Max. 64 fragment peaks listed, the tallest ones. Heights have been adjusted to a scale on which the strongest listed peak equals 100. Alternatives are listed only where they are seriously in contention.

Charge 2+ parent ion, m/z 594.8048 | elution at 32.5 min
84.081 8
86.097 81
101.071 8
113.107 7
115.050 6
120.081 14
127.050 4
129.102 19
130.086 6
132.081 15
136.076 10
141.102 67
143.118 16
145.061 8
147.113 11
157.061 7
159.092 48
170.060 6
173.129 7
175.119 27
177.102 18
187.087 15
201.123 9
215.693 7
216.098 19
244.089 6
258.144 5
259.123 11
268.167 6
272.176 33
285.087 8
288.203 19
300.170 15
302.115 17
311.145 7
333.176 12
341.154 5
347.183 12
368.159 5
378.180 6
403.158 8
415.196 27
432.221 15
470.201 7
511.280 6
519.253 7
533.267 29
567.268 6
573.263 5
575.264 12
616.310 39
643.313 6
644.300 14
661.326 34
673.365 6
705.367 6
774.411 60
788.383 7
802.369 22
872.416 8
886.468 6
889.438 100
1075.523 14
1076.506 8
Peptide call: IWDLQTGAER (confidence 0.99)
Formula: C52H81N15O17
Backbone bonds with an ion: 7 of 9
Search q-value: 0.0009
From protein: Coronin-7 (Coro7, Q9D2V7)
Organism: Mus musculus
Fragment assignments: {"889.438": "y8", "86.097": "immonium L/I", "774.411": "y7", "159.092": "immonium W", "661.326": "y6", "272.176": "a2", "533.267": "y5", "415.196": "b3", "175.119": "y1", "302.115": "internal WD", "300.170": "b2", "432.221": "y4", "1075.523": "y9", "644.300": "y6-17", "872.416": "y8-17", "101.071": "immonium Q", "643.313": "y6-18"}

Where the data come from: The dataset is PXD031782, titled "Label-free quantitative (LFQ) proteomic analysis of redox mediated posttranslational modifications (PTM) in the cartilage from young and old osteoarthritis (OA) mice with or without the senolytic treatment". Source species: Mus musculus. Experimental condition: strain: C57BL/6; material: knee joint cartilage; health: osteoarthritis (anterior cruciate ligament transection). Cleaved with trypsin. Tandem mass spectra were obtained on Q Exactive HF.